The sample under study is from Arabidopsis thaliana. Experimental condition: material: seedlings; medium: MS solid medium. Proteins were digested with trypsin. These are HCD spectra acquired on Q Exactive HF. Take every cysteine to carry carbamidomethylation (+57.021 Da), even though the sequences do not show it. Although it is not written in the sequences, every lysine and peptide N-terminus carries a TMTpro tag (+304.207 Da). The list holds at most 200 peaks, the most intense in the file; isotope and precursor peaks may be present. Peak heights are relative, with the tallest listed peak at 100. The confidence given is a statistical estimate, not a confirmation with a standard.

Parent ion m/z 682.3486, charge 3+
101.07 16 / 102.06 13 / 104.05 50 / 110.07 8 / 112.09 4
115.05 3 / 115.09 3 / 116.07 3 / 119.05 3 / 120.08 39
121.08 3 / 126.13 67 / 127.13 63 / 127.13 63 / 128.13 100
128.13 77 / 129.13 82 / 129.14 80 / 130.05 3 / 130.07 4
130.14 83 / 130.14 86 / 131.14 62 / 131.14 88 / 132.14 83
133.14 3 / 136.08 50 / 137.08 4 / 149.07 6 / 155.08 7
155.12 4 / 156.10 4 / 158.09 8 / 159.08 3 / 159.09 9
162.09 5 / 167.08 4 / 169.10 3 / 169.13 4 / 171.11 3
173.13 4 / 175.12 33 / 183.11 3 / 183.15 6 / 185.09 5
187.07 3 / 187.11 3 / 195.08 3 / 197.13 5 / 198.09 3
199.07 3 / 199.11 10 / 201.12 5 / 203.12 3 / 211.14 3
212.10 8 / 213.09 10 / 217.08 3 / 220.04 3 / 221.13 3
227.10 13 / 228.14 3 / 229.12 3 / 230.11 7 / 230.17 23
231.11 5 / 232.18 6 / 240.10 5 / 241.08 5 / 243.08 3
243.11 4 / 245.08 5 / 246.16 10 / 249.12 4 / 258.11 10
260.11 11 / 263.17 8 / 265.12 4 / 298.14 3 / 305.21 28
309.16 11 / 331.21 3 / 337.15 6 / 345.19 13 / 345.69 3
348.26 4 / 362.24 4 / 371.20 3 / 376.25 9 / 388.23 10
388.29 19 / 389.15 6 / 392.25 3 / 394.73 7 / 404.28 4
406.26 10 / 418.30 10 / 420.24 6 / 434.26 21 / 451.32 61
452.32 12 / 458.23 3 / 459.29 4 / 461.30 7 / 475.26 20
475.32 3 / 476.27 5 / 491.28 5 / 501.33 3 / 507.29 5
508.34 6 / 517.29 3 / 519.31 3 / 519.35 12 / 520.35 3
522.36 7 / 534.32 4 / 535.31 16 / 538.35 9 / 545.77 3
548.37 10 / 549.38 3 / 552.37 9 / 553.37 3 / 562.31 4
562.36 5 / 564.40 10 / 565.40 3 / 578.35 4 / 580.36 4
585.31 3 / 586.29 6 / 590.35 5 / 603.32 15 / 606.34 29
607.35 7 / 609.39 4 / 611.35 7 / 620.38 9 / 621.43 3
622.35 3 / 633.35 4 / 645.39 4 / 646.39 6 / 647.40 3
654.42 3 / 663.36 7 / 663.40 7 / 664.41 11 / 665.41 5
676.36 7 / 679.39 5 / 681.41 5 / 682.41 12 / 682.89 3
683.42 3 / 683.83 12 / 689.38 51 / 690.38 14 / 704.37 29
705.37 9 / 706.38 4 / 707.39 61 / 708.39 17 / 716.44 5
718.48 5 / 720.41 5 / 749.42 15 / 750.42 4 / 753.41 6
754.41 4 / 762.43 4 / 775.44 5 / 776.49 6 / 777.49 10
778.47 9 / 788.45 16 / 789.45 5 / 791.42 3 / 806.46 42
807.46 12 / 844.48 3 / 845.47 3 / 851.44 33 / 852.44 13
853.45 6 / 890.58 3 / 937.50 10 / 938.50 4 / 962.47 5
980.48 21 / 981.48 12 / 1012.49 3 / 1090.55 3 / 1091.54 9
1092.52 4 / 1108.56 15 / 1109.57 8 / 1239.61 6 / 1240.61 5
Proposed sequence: ETATVMQEFTQSGGVR
Estimated confidence: confident
Runners-up: none in contention
Formula: C80[13C]7H142N22[15N]2O30S; Monoisotopic mass: 2044.0220 Da; Share of listed intensity explained: 67%
Assigned peaks: 101.07 [imm(Q)], 102.06 [imm(E)], 104.05 [imm(M)], 112.09 [imm(R-17)], 115.05 [GG internal], 120.08 [imm(F)], 121.08 [imm(F) 13C], 126.13 [reporter ion], 127.13 [reporter ion], 127.13 [reporter ion], 128.13 [reporter ion], 128.13 [reporter ion], 129.13 [reporter ion], 129.14 [reporter ion], 130.14 [reporter ion], 130.14 [reporter ion], 131.14 [reporter ion], 131.14 [reporter ion], 132.14 [reporter ion], 133.14 [reporter ion], 158.09 [y1-17], 173.13 [TV-28 internal], 175.12 [y1], 183.11 [TV-18 internal], 201.12 [TV internal], 203.12 [VM-28 internal], 212.10 [TQ-18 internal], 221.13 [FT-28 internal], 230.11 [TQ internal], 231.11 [VM internal], 240.10 [QE-18 internal], 249.12 [FT internal], 258.11 [QE internal], 260.11 [MQ internal], 305.21 [intact tag], 371.20 [y4-17], 388.23 [y4], 389.15 [MQE internal], 406.26 [a1], 434.26 [b1], 458.23 [y5-17], 475.26 [y5], 476.27 [y5 13C], 517.29 [b2-18], 535.31 [b2], 545.77 [y10-18(2+)], 578.35 [a3], 585.31 [y6-18], 586.29 [y6-17], 603.32 [y6], 606.34 [b3], 607.35 [b3 13C], 679.39 [a4], 689.38 [b4-18], 690.38 [b4-18 13C], 704.37 [y7], 705.37 [y7 13C], 707.39 [b4], 708.39 [b4 13C], 788.45 [b5-18], 789.45 [b5-18 13C], 806.46 [b5], 807.46 [b5 13C], 851.44 [y8], 852.44 [y8 13C], 937.50 [b6], 938.50 [b6 13C], 962.47 [y9-18], 980.48 [y9], 981.48 [y9 13C]